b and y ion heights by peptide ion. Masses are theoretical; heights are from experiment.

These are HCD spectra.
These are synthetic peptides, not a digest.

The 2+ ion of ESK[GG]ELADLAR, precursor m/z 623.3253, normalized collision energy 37
175.1190	21 <y1>
246.1561	13 <y2>
359.2401	57 <y3>
459.2198	7 <b3>
474.2671	31 <y4>
515.2880	3 <y8++>
545.3042	78 <y5>
558.8040	1 <y9++>
658.3882	100 <y6>
787.4308	95 <y7>
1029.5687	9 <y8>
1116.6007	1 <y9>

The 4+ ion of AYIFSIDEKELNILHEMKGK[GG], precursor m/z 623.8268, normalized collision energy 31
235.1077	96 <b2>
261.1557	27 <y1>
318.1772	21 <y2>
348.1918	22 <b3>
422.2107	31 <y6++>
446.2722	12 <y3>
478.7527	14 <y7++>
577.3126	12 <y4>
599.9770	23 <y14+++>
637.6716	21 <y15+++>
648.8583	10 <y10++>
666.6823	56 <y16+++>
706.3552	27 <y5>
713.3796	29 <y11++>
715.7051	100 <y17+++>
753.3998	90 <y18+++>
777.4271	28 <y12++>
841.9484	26 <y13++>
843.4141	57 <y6>
899.4618	61 <y14++>
956.0038	19 <y15++>
956.4982	31 <y7>
999.5198	84 <y16++>
1073.0541	11 <y17++>

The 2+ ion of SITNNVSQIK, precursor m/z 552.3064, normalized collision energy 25
147.1128	12 <y1>
201.1234	40 <b2>
260.1969	8 <y2>
302.1711	10 <b3>
388.2554	4 <y3>
401.7245	1 <y7++>
416.2140	1 <b4>
452.2484	41 <y8++>
475.2875	32 <y4>
508.7904	2 <y9++>
530.2569	3 <b5>
574.3559	14 <y5>
629.3253	4 <b6>
688.3988	20 <y6>
802.4418	25 <y7>
903.4894	100 <y8>
957.5000	2 <b9>